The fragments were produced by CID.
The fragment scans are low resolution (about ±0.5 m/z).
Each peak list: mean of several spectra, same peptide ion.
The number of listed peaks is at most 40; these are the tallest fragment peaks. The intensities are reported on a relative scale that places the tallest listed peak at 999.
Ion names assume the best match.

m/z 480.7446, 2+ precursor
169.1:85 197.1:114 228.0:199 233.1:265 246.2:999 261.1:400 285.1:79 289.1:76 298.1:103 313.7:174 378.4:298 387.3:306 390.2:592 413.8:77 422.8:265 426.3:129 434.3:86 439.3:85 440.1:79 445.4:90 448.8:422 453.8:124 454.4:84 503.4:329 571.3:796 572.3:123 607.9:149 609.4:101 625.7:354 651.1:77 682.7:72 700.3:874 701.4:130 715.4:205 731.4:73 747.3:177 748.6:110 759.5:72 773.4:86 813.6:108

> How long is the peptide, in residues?
Residue count: 8.

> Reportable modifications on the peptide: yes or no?
Yes, list oxidation on M1.

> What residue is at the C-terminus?
Arginine, i.e. R.

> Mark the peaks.
246.2: y2, 571.3: y5, 700.3: y6, 813.6: y7, 261.1: b2, 390.2: b3, 503.4: b4, 715.4: b6, 233.1: a2, 572.3: y5 13C, 701.4: y6 13C

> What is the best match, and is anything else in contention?
M[Oxidation]LELPDAR
Match confidence: confident

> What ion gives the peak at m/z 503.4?
m/z 503.4 = b4; the first 4 residues (MLEL), charge 1+.